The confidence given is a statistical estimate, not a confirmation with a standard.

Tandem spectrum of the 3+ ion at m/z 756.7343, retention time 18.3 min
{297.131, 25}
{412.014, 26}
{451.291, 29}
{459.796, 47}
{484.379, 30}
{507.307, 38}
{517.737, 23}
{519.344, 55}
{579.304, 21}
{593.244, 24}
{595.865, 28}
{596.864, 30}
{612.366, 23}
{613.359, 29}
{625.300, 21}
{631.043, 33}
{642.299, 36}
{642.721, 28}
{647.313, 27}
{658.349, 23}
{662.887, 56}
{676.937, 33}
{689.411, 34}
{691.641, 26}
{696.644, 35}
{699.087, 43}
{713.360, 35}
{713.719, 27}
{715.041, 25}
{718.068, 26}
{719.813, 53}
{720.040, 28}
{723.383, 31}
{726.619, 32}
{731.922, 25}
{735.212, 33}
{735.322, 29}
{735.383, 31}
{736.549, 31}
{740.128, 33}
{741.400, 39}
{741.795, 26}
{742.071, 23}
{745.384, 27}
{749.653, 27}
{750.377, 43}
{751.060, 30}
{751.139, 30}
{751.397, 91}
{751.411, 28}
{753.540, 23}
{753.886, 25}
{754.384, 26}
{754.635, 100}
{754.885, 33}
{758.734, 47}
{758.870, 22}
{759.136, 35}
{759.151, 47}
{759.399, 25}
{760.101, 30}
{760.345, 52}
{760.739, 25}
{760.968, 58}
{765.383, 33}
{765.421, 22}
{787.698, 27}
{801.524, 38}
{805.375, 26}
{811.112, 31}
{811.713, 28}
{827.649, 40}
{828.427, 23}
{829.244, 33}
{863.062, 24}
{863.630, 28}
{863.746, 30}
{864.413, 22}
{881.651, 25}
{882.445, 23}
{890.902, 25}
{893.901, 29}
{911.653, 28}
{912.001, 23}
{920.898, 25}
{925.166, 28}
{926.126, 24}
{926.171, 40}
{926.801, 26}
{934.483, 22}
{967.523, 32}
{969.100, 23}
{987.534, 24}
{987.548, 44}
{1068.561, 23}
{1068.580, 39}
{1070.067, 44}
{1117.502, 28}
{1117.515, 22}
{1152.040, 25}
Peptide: KVIKSYAKFSATPRYMTYN (60%); else none of these (40%)
Neutral mass: 2267.181 Da
Explained peaks:
b8²⁺	459.796
b11²⁺	612.366
b12²⁺	662.887
b18²⁺	1068.561
p-NH3³⁺	751.060

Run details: Origin (species): Mus musculus. The sample: material: liver; extract: endogenous peptide extract. The peptides under study were measured in the absence of a protease digestion step. For these measurements the instrument was timsTOF HT.